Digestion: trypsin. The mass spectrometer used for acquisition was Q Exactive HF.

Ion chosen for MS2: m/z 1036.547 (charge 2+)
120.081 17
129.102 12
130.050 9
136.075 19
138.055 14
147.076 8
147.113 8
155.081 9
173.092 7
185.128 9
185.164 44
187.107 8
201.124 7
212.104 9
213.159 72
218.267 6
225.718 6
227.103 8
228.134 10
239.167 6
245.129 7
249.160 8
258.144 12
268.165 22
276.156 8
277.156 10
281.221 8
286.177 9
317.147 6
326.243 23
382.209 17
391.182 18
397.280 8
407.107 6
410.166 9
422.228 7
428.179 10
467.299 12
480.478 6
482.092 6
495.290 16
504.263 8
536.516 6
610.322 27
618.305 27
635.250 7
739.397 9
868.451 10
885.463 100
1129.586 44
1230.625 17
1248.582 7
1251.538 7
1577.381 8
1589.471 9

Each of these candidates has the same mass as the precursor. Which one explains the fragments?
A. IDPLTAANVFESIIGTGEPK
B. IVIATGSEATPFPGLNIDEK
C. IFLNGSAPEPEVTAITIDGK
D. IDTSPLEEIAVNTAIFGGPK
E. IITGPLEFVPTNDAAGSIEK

Choice B, IVIATGSEATPFPGLNIDEK. Matched b and y ions: 1 for A, 11 for B, 1 for C, 1 for D and 2 for E.

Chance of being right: 0.99
Interpreted peaks: immonium F at 120.081; y(1)-H2O at 129.102; y(1) at 147.113; int PG at 155.081; int AT at 173.092; int IA at 185.128; a(2) at 185.164; b(2) at 213.159; int LN at 228.134; int PF at 245.129; y(2)-H2O at 258.144; int PGL at 268.165; y(2) at 276.156; int IAT at 286.177; int ATGS at 317.147; b(3) at 326.243; int PGLN at 382.209; y(3) at 391.182; b(4) at 397.280; int PGLNI at 495.290; y(4) at 504.263; int PGLNID at 610.322; y(5) at 618.305; y(8)-NH3 at 868.451; y(8) at 885.463; y(10) at 1129.586; y(11) at 1230.625